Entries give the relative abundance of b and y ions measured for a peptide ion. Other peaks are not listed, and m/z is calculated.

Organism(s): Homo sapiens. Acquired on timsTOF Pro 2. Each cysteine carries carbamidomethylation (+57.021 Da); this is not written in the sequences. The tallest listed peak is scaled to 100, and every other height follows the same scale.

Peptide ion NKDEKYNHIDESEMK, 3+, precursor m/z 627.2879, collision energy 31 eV
358.172, 38 <b3>
494.724, 40 <y8++>
515.241, 27 <b8++>
551.745, 100 <y9++>
629.297, 87 <b10++>
738.297, 24 <y6>
761.846, 69 <y12++>
778.373, 11 <b6>
819.359, 12 <y13++>
851.382, 33 <y7>
892.416, 54 <b7>

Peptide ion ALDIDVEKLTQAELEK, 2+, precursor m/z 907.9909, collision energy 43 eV
276.155, 25 <y2>
300.155, 100 <b3>
389.239, 34 <y3>
413.239, 9 <b4>
518.282, 19 <y4>
528.266, 43 <b5>
589.319, 8 <y5>
627.335, 35 <b6>
717.378, 16 <y6>
756.377, 35 <b7>
818.425, 38 <y7>
884.472, 9 <b8>
931.509, 36 <y8>
997.556, 8 <b9>
1059.604, 21 <y9>
1188.647, 46 <y10>
1226.663, 36 <b11>
1287.715, 29 <y11>
1297.700, 19 <b12>
1402.742, 50 <y12>
1426.742, 24 <b13>
1515.826, 39 <y13>
1630.853, 19 <y14>
1668.869, 44 <b15>

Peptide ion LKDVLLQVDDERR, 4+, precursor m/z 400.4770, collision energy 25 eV
345.662, 100 <y5++>
357.213, 20 <b3>
395.196, 69 <y6++>
459.225, 44 <y7++>
515.767, 64 <y8++>
569.366, 41 <b5>

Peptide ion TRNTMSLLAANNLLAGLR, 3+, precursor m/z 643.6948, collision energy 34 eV
345.224, 58 <y3>
372.199, 48 <b3>
402.705, 38 <b7++>
416.262, 58 <y4>
459.247, 52 <b8++>
473.247, 66 <b4>
529.346, 72 <y5>
642.430, 37 <y6>
644.327, 25 <b12++>
691.319, 100 <b6>
700.869, 46 <b13++>
756.473, 55 <y7>
804.403, 83 <b7>
836.464, 26 <y16++>
870.516, 85 <y8>
917.487, 38 <b8>
941.553, 21 <y9>
988.524, 10 <b9>
1012.590, 38 <y10>
1059.562, 11 <b10>
1125.674, 10 <y11>
1173.604, 24 <b11>
1287.647, 10 <b12>